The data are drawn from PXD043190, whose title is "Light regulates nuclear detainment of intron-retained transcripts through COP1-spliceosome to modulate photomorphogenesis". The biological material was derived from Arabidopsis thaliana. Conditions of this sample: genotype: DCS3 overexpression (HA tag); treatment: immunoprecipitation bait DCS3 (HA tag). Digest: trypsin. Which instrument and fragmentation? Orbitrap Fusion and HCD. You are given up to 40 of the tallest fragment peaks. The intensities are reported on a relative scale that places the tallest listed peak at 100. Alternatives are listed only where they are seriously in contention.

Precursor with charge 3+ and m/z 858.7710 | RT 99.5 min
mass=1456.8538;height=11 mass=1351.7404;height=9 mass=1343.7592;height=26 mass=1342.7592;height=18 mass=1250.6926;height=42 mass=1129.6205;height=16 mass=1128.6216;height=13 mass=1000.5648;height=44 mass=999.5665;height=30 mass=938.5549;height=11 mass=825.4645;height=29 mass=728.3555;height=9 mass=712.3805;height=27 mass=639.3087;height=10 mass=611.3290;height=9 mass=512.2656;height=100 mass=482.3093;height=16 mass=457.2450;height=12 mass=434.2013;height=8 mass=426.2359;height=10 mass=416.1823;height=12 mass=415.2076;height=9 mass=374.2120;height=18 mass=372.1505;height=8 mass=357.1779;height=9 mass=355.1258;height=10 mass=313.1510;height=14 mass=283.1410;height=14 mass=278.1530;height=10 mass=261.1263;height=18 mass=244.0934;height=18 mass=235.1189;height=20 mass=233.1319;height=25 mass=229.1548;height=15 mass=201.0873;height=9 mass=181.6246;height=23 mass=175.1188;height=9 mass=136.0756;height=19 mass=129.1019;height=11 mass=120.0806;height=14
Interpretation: ATQDQIAYFGQTPSQLLTVPHMK, probability 99%
Mods: none
Chemical formula: C115H180N30O35S
Error: -1.4 ppm
Share of listed intensity explained: 60%
Bonds covered: 11 of 22
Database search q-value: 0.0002
Residues whose order the peaks leave open: A1-D4, Q5-A7, Y8-Q11, P13-Q15, M22-K23
Annotation:
m/z 120.0806: imm(F)
m/z 129.1019: y1-H2O+
m/z 136.0756: imm(Y)
m/z 235.1189: internal PH
m/z 244.0934: internal QD
m/z 261.1263: y2-NH3+
m/z 278.1530: y2+
m/z 283.1410: b3-H2O+
m/z 313.1510: internal PSQ
m/z 357.1779: internal DQI
m/z 372.1505: internal QDQ
m/z 415.2076: y3+
m/z 416.1823: b4+
m/z 426.2359: internal PSQL
m/z 434.2013: internal FGQT
m/z 512.2656: y4+
m/z 611.3290: y5+
m/z 639.3087: b6-H2O+
m/z 712.3805: y6+
m/z 728.3555: b7+
m/z 825.4645: y7+
m/z 938.5549: y8+
m/z 1250.6926: y11+
m/z 1351.7404: y12+